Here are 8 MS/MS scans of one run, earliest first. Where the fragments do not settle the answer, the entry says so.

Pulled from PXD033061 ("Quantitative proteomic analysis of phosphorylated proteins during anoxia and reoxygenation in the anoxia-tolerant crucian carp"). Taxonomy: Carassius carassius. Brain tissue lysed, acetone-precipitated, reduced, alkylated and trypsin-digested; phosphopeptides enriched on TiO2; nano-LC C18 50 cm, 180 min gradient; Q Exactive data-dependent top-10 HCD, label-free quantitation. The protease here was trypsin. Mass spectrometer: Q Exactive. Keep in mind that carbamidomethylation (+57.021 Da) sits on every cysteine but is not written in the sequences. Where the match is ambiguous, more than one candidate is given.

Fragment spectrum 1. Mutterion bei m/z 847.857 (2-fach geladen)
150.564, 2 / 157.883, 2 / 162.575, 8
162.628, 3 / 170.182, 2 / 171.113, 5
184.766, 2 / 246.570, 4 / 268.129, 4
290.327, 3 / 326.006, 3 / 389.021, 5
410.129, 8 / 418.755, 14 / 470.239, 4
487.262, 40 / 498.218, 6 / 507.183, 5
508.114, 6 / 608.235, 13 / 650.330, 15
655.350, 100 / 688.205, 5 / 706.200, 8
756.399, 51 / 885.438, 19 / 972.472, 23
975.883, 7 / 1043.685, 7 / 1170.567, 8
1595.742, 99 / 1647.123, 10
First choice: QNS[Phospho]DPTSETPAPQSR [90%]
PTMs: phosphorylation on S3
Share of listed intensity explained: 51%
Observed mass: 1693.699 Da
Residues whose order the peaks leave open: Q1-D4, P5-T6, P10-A11, P12-R15
Interpreted peaks: 470.239 -> y4-NH3; 487.262 -> y4; 655.350 -> y6; 706.200 -> b6-NH3; 756.399 -> y7; 885.438 -> y8; 972.472 -> y9; 1170.567 -> y11

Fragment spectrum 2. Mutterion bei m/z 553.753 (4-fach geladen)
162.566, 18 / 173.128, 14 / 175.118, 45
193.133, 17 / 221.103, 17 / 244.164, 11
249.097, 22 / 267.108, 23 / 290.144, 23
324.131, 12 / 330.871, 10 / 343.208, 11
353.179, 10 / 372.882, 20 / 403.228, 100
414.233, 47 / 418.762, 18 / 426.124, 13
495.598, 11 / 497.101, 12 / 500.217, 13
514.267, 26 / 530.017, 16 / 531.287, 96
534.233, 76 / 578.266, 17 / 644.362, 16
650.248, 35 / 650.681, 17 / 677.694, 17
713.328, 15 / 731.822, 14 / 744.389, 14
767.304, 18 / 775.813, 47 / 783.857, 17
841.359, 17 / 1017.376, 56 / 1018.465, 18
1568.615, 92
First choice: EHGIDPTGSYHGDSDLQLDR [99%]
PTMs: none
Share of listed intensity explained: 61%
Observed mass: 2210.983 Da
Residues whose order the peaks leave open: E1-H2, I4-T7, G8-Y10, G12-D15
Interpreted peaks: 162.566 -> b3^2+; 175.118 -> y1; 249.097 -> b2-H2O; 267.108 -> b2; 290.144 -> y2; 324.131 -> b3; 403.228 -> y3; 514.267 -> y4-NH3; 531.287 -> y4; 534.233 -> b5-H2O; 578.266 -> y10^2+; 644.362 -> y5; 731.822 -> y13^2+; 775.813 -> b15-H2O^2+; 841.359 -> b16^2+; 1018.465 -> y9; 1568.615 -> b15

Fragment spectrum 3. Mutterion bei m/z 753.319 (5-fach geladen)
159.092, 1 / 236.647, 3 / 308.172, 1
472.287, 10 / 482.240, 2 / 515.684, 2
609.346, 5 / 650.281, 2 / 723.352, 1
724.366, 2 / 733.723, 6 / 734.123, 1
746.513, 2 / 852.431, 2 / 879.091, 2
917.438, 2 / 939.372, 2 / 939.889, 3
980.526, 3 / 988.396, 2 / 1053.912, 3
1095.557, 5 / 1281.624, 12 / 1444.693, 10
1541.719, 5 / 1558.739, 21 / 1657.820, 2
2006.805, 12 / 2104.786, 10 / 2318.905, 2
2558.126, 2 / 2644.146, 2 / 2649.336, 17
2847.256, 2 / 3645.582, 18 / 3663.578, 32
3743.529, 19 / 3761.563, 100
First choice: IGHHS[Phospho]TSDDSSAYRS[Phospho]VDEVNYWDKQDHPISR via the M+1 peak [15%]; IGHHSTS[Phospho]DDSSAYRS[Phospho]VDEVNYWDKQDHPISR via the M+1 peak [10%]; IGHHS[Phospho]TSDDS[Phospho]SAYRSVDEVNYWDKQDHPISR via the M+1 peak [10%]; IGHHS[Phospho]TSDDSS[Phospho]AYRSVDEVNYWDKQDHPISR via the M+1 peak [10%]; anything else [55%]
Observed mass: 3761.559 Da (M+1 peak)
Interpreted peaks under the best match: 159.092 -> imm W; 236.647 -> y4^2+; 308.172 -> b3; 472.287 -> y4; 482.240 -> y11^3+; 515.684 -> b9^2+; 609.346 -> y5; 724.366 -> y6; 852.431 -> y7; 939.372 -> b17-H3PO4^2+; 980.526 -> y8; 1095.557 -> y9; 1281.624 -> y10; 1444.693 -> y11; 1541.719 -> y12-NH3; 1558.739 -> y12; 1657.820 -> y13; 2558.126 -> y20; 2847.256 -> y23; 3761.563 -> precursor

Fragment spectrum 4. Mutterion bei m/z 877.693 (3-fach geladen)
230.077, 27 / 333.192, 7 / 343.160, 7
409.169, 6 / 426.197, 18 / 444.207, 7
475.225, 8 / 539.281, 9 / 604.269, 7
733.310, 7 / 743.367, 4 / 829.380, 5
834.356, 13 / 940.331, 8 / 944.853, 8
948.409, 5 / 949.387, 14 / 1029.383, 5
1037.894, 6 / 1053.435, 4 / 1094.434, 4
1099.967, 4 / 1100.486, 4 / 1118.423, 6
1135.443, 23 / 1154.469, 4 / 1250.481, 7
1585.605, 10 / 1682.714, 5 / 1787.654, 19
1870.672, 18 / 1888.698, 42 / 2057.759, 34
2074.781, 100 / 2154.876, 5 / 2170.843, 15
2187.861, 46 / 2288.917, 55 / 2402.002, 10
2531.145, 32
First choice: DNLTLWTSDNQADGEDTEEGREN plus a sodium ion in place of a proton (+21.982 Da), site not determined [90%]
Observed mass: 2630.057 Da
Interpreted peaks: 230.077 -> b2; 343.160 -> b3; 409.169 -> y7-NH3^2+; 426.197 -> b4-H2O; 444.207 -> b4; 475.225 -> y4; 539.281 -> b5-H2O; 604.269 -> y5; 733.310 -> y6; 743.367 -> b6; 834.356 -> y7; 944.853 -> y17^2+; 949.387 -> y8; 1029.383 -> y18-NH3^2+; 1037.894 -> y18^2+; 1094.434 -> y19^2+; 1118.423 -> y10-NH3; 1135.443 -> y10; 1250.481 -> y11; 1787.654 -> y16; 1870.672 -> y17-H2O; 1888.698 -> y17; 2057.759 -> y18-NH3; 2074.781 -> y18; 2170.843 -> y19-NH3; 2187.861 -> y19; 2288.917 -> y20; 2402.002 -> y21

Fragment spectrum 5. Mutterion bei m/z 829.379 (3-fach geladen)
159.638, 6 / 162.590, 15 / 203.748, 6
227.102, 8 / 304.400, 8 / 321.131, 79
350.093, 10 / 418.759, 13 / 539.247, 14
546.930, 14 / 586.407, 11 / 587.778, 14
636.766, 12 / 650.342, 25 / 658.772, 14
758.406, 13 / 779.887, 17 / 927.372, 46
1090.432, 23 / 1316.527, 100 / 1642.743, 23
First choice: ITHSPLTICFPEYTGDN[Deamidated]NYDK [55%]; anything else [45%]
Observed mass: 2485.115 Da
Interpreted peaks: 227.102 -> int PE; 539.247 -> y4; 658.772 -> y11^2+; 927.372 -> y8; 1090.432 -> y9; 1316.527 -> y11

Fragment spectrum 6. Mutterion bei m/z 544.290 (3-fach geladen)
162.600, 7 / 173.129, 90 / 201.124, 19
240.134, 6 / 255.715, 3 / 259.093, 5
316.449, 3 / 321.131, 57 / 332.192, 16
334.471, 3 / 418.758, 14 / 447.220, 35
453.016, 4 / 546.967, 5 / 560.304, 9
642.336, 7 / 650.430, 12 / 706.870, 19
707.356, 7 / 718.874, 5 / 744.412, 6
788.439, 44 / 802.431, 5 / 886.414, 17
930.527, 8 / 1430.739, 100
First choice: SIEELEKELLN[Deamidated]GQK [90%]
PTMs: deamidation on N11
Share of listed intensity explained: 62%
Observed mass: 1629.848 Da
Residues whose order the peaks leave open: S1-I2, E3-E6, E8-L9, G12-K14
Interpreted peaks: 173.129 -> a2; 201.124 -> b2; 259.093 -> int EE; 332.192 -> y3; 447.220 -> y4; 560.304 -> y5; 706.870 -> y12-H2O^2+; 707.356 -> y12-NH3^2+; 802.431 -> y7; 930.527 -> y8; 1430.739 -> y12

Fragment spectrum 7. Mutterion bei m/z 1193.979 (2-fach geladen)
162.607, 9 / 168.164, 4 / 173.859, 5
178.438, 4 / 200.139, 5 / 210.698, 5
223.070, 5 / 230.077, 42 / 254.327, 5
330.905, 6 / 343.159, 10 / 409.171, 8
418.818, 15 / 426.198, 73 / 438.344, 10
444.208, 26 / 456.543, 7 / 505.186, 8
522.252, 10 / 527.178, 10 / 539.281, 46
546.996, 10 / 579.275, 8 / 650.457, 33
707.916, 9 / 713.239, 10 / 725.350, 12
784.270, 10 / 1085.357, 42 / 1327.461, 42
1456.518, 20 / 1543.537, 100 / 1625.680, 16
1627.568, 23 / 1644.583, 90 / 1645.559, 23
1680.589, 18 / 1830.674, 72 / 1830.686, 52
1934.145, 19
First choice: DNLTLWTSENQGDEADAGEGEN, carrying a sodium ion in place of a proton (+21.982 Da) at an undetermined site [90%]
Observed mass: 2385.943 Da
Interpreted peaks: 230.077 -> b2; 343.159 -> b3; 426.198 -> b4-H2O; 444.208 -> b4; 539.281 -> b5-H2O; 713.239 -> y7; 784.270 -> y8; 1085.357 -> y11; 1327.461 -> y13; 1456.518 -> y14; 1543.537 -> y15; 1627.568 -> y16-NH3; 1644.583 -> y16; 1830.674 -> y17

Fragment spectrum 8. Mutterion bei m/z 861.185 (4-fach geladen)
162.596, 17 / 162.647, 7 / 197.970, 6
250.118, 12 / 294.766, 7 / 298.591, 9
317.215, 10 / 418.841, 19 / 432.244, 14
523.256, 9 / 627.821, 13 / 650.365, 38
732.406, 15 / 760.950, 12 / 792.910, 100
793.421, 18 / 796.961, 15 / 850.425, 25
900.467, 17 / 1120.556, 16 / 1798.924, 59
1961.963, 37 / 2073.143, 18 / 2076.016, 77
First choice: DKITGQSLGYGFVNYVDPNDADKAINTLN[Deamidated]GLK [85%]; anything else [15%]
PTMs: deamidation on N29
Share of listed intensity explained: 64%
Observed mass: 3440.711 Da
Residues whose order the peaks leave open: D1-G9, Y10-G11, F12-V13, P18-L28, G30-K32
Interpreted peaks: 317.215 -> y3; 432.244 -> y4; 523.256 -> b10-H2O^2+; 792.910 -> y15^2+; 850.425 -> y16^2+; 900.467 -> b9; 1120.556 -> b11; 1798.924 -> y17; 1961.963 -> y18; 2076.016 -> y19